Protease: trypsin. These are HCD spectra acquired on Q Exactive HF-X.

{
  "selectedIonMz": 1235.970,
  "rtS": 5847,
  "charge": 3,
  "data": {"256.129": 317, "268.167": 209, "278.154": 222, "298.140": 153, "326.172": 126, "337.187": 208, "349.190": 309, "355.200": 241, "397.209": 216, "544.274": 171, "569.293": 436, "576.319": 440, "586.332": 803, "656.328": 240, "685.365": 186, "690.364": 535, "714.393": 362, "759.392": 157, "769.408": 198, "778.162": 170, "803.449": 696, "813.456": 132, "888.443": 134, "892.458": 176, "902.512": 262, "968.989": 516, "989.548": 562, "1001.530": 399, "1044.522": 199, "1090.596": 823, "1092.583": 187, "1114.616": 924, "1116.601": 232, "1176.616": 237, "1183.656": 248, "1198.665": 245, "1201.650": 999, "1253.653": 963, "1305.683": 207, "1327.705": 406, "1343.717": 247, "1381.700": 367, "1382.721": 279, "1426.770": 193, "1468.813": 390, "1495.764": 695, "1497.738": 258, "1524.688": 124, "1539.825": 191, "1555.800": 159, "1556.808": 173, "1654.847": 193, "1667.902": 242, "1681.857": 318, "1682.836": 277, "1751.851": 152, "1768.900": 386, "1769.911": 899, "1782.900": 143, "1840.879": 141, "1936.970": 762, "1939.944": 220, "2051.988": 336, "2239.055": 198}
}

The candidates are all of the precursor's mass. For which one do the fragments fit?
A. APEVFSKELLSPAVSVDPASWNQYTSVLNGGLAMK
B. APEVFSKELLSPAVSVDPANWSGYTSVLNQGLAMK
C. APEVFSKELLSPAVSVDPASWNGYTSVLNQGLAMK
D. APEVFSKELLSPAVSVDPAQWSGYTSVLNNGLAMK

Best fit: A

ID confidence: high, 99%
Ion assignments:
256.13 → int SPA
268.17 → int PAV
278.15 → y2
298.14 → b3
326.17 → int PEV
349.19 → y3
355.20 → int SPAV
397.21 → b4
544.27 → b5
569.29 → int PAVSVD
576.32 → y6
685.37 → b13++
690.36 → y7
759.39 → b7
769.41 → b15-H2O++
803.45 → y8
888.44 → b8
902.51 → y9
968.99 → y18++
989.55 → y10
1001.53 → b9
1090.60 → y11
1114.62 → b10
1183.66 → b11-H2O
1201.65 → b11
1253.65 → y12
1381.70 → y13
1468.81 → b14
1495.76 → y14
1556.81 → b29-H2O++
1681.86 → y15
1751.85 → y16-NH3
1768.90 → y16
1769.91 → b17
1936.97 → y18
2051.99 → y19